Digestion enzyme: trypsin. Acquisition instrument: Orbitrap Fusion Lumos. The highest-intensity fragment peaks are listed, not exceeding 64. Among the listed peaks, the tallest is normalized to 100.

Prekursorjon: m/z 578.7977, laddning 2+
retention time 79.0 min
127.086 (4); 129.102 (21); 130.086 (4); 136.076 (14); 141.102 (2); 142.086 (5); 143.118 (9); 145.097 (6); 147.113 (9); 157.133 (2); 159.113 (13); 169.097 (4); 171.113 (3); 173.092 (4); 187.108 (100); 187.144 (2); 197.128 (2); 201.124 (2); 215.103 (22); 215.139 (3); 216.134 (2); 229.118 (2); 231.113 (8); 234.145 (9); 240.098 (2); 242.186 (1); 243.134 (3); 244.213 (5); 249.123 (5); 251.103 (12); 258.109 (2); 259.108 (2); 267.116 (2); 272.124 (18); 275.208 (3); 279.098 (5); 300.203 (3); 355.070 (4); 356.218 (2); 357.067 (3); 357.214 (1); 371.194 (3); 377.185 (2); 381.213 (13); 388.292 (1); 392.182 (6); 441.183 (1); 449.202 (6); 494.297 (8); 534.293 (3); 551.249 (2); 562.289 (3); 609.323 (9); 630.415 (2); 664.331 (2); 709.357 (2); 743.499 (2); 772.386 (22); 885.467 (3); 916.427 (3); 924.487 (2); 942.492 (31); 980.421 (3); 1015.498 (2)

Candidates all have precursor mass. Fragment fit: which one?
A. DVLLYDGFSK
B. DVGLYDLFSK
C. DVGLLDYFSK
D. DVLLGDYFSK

B; DVGLYDLFSK. Count the b and y ions that match: 5 for A, 10 for B, 8 for C and 5 for D.

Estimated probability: 99%
Peaks accounted for: {"147.113": "y1", "234.145": "y2", "381.213": "y3", "494.297": "y4", "609.323": "y5", "772.386": "y6", "885.467": "y7", "942.492": "y8", "215.103": "b2", "272.124": "b3", "129.102": "y1-H2O", "130.086": "y1-NH3", "216.134": "y2-H2O", "924.487": "y8-H2O", "187.108": "a2", "143.118": "internal-GL-CO", "171.113": "internal-GL", "201.124": "internal-DL-CO", "229.118": "internal-DL", "251.103": "internal-YD-CO", "279.098": "internal-YD", "392.182": "internal-LYD", "449.202": "internal-GLYD", "136.076": "Y immonium"}